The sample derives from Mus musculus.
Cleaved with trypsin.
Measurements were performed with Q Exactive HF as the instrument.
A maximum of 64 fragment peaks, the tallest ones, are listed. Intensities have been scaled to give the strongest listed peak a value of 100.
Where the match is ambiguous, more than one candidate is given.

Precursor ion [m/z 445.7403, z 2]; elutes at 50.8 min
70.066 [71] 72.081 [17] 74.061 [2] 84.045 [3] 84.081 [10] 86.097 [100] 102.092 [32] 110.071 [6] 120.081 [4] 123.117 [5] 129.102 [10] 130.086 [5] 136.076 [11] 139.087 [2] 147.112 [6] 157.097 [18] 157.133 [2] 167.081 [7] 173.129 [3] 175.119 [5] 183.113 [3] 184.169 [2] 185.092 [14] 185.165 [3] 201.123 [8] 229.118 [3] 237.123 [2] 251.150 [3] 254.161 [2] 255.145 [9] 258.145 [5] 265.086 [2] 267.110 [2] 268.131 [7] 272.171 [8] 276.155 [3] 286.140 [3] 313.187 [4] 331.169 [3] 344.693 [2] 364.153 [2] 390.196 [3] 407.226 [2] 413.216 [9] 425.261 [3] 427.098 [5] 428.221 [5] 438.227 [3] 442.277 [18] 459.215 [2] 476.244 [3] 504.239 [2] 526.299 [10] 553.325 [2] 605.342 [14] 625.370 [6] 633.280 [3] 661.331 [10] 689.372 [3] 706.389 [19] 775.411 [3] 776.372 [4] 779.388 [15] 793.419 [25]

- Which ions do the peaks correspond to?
  - 175.119: y1 +R
- 272.171: y2 +P
- 442.277: y4 +GI
- 605.342: y5 +Y
- 706.389: y6 +T
- 793.419: y7 +S
- 185.092: b2 +PS
- 286.140: b3 +T
- 254.161: y2-H2O
- 255.145: y2-NH3
- 344.693: y6-H2O++
- 775.411: y7-H2O
- 167.081: b2-H2O
- 268.131: b3-H2O
- 157.097: a2
- 258.145: a3
- 70.066: imm. P
- 74.061: imm. T
- 86.097: imm. L/I
- 136.076: imm. Y

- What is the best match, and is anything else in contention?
  PSTYGIPR
Chance of being right: 99%

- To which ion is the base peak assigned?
  The peak at m/z 86.097 is imm. L/I: the immonium ion of leucine or isoleucine.

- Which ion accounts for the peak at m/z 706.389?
  mz=706.389; ion=y6; description=the last 6 residues (TYGIPR), charge 1+

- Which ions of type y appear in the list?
  y1, y2, y4, y5, y6 and y7.

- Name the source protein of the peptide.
  General transcription factor II-I (Gtf2i, Q9ESZ8), residues 411 to 418.